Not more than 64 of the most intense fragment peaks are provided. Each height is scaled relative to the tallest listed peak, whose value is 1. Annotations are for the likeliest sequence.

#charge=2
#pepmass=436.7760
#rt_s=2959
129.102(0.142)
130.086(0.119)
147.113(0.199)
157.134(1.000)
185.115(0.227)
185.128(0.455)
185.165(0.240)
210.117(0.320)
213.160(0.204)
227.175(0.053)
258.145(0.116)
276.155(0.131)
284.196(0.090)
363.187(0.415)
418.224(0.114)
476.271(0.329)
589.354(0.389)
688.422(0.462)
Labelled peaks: 147.113 y1 | 276.155 y2 | 363.187 y3 | 476.271 y4 | 589.354 y5 | 688.422 y6 | 185.128 b2 | 284.196 b3 | 129.102 y1-H2O | 130.086 y1-NH3 | 258.145 y2-H2O | 157.134 a2 | 185.165 internal-LV-CO | 213.160 internal-LV | 227.175 internal-LL
Rank 1: ALVLLSEK - 0.99
Mods: none
Formula: C40H73N9O12
Share of listed intensity explained: 87%
Bond coverage: 6 of 7
Neutral mass: 871.537 Da
Stretches of unproven order: A1-L2

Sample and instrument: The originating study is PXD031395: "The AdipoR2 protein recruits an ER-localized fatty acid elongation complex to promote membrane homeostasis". Species listed for the study: Caenorhabditis elegans and Homo sapiens. Experimental condition: material: whole worms; extract: anti-HA immunoprecipitate; method: Q Exactive HF, HCD. Proteins were digested with trypsin. Peptides were fragmented with HCD.